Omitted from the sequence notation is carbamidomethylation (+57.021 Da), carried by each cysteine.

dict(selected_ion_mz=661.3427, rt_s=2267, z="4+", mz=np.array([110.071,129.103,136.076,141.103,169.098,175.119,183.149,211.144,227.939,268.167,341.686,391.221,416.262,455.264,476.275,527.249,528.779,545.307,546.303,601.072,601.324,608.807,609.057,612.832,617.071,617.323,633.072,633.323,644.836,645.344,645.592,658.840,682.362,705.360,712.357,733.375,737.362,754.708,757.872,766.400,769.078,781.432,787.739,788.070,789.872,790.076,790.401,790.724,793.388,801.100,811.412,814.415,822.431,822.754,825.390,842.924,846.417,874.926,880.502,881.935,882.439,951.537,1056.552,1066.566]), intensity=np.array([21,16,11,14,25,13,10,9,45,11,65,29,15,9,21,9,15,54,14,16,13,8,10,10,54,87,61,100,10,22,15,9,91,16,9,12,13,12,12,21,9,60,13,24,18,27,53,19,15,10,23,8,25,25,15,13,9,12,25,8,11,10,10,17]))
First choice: IPAVKDRLEM[Oxidation]PYM[Oxidation]DAVVHEIQR, probability 99%
Calculated mass: 2641.3356 Da; Precursor error: +2.3 ppm; Matched intensity: 55%; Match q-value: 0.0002
What each peak is:
m/z 110.071: imm H
m/z 136.076: imm Y
m/z 175.119: y1
m/z 183.149: a2
m/z 211.144: b2
m/z 268.167: internal PAV
m/z 341.686: y5 2+
m/z 391.221: y6 2+
m/z 416.262: y3
m/z 476.275: y8 2+
m/z 545.307: y4
m/z 608.807: y20 4+
m/z 609.057: y20 4+ isotope
m/z 633.072: y21 4+
m/z 633.323: y21 4+ isotope
m/z 645.344: p-CH4SO 4+
m/z 645.592: p-CH4SO 4+ isotope
m/z 682.362: y5
m/z 705.360: y12-CH4SO 2+
m/z 737.362: y12 2+
m/z 754.708: y18 3+
m/z 781.432: y6
m/z 787.739: y19 3+
m/z 788.070: y19 3+ isotope
m/z 811.412: y20 3+
m/z 846.417: b14 2+
m/z 880.502: y7
m/z 881.935: b15 2+
m/z 882.439: b15 2+ isotope
m/z 951.537: y8
m/z 1066.566: y9

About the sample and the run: Species listed for the study: Mus musculus and Heterocephalus glaber. Experimental condition: extract: in-gel tryptic digest. Cleavage enzyme: trypsin. Fragment spectra were generated by HCD and measured on Orbitrap Exploris 480.